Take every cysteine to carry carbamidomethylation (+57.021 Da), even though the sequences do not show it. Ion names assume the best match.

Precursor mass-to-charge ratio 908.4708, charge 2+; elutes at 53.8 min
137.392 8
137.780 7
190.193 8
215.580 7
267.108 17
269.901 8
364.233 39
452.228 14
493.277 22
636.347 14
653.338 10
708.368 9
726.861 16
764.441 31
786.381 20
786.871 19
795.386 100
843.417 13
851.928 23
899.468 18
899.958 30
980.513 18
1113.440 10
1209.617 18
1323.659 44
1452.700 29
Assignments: y3 (452.228), y5 (636.347), y6 (764.441), y8 (980.513), y10 (1209.617), y11 (1323.659), y12 (1452.700), y12(2+) (726.861), y13(2+) (795.386), y14(2+) (851.928), b3 (364.233), b4 (493.277), b6 (708.368), y11-H2O(2+) (653.338), y13-H2O(2+) (786.381), y13-NH3(2+) (786.871), y14-NH3(2+) (843.417), precursor-H2O(2+) (899.468), precursor-NH3(2+) (899.958), HE internal (267.108)
What it could be:
1. ILHENTQTDKALYNR [99%]
Molecular formula: C78H126N24O26
Theoretical neutral mass: 1814.9275 Da
Matched intensity: 91%
Backbone bonds with an ion: 10 of 14
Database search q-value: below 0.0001
Protein: Monofunctional C1-tetrahydrofolate synthase, mitochondrial (MTHFD1L, Q6UB35)
Protein positions: 507-521
Neutral mass: 1814.927 Da
Residues the ladder does not order: T8-D9, A11-L12, Y13-R15

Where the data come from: The study's record names Homo sapiens and Mus musculus. The protein sample was treated with trypsin for digestion. Analysis was carried out on Q Exactive.